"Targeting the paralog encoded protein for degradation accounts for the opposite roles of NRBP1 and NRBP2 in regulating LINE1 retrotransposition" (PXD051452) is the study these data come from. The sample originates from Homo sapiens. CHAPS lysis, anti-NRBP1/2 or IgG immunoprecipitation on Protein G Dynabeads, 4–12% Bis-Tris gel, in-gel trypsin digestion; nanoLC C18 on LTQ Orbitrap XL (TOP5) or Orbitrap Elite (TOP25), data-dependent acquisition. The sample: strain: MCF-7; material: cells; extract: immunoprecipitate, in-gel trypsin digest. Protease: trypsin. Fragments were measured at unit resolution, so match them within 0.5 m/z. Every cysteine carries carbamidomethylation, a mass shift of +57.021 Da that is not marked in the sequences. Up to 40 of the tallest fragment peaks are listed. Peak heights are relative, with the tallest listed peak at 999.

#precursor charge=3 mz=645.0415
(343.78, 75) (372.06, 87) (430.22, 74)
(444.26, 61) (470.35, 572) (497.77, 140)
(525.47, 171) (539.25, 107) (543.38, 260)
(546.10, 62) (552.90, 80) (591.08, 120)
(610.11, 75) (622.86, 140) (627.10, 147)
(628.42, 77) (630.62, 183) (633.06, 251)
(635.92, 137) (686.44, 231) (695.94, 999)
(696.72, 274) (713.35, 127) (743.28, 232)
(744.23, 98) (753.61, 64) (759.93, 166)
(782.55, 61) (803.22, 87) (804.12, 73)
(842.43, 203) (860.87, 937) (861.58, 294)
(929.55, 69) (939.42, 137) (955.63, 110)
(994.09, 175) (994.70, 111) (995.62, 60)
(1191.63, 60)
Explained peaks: 686.44 is y6; 343.78 is y6++; 743.28 is y7; 842.43 is y8; 939.42 is y9; 470.35 is y9++; 591.08 is y11++; 695.94 is y13++; 759.93 is y15++; 860.87 is y17++; 543.38 is b6; 753.61 is b8; 994.70 is b10; 497.77 is b10++; 444.26 is a5; 744.23 is y7 isotope; 995.62 is b10 isotope
Rank 1: VLDSGAPIKIPVGPE[+14.0157]TLGR
How sure: highly likely
Molecular formula: C87H149N23O26 | Bond coverage: 8 of 18 | Measured neutral mass: 1932.103 Da | Order not fixed by the main ion series: V1-L2, D3-S4, G5-A6, P7-I8, K9-I10, P14-R19